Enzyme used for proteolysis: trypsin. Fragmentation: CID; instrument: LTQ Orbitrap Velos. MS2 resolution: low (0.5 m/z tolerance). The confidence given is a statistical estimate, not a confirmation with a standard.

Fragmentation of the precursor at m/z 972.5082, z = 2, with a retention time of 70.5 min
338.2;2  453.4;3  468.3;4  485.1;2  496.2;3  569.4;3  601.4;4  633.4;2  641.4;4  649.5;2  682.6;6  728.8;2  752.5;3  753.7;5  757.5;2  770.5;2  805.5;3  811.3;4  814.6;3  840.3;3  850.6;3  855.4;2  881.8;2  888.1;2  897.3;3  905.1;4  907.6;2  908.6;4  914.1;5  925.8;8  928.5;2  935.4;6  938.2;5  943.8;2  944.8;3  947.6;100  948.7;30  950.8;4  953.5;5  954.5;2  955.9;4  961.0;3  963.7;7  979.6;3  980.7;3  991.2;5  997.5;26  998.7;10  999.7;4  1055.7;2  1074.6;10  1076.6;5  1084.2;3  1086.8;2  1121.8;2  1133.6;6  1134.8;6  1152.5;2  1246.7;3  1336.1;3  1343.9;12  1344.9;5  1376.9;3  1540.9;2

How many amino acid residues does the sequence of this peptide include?
Residues: 17.

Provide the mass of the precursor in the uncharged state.
In daltons, 1943.002, from (m/z − 1.00728) × 2.

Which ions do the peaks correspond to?
- 468.3: y4+
- 569.4: y5+
- 682.6: y6+
- 753.7: y7+
- 850.6: y8+
- 947.6: y9+
- 1133.6: y10+
- 1246.7: y11+
- 1343.9: y12+
- 601.4: b5+
- 811.3: b7+
- 997.5: b8+
- 979.6: b8-H2O+
- 1076.6: b9-H2O+
- 948.7: y9+ isotope
- 980.7: b8-H2O+ isotope
- 998.7: b8+ isotope
- 1344.9: y12+ isotope

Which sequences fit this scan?
VQEDEPLWPPALTPVPR
Estimated confidence: confident, 99%

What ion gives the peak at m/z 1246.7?
The peak at m/z 1246.7 is assigned to y11+, which represents the last 11 residues (LWPPALTPVPR), charge 1+.

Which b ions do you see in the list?
b5, b7 and b8.

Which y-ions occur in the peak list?
y4, y5, y6, y7, y8, y9, y10, y11 and y12.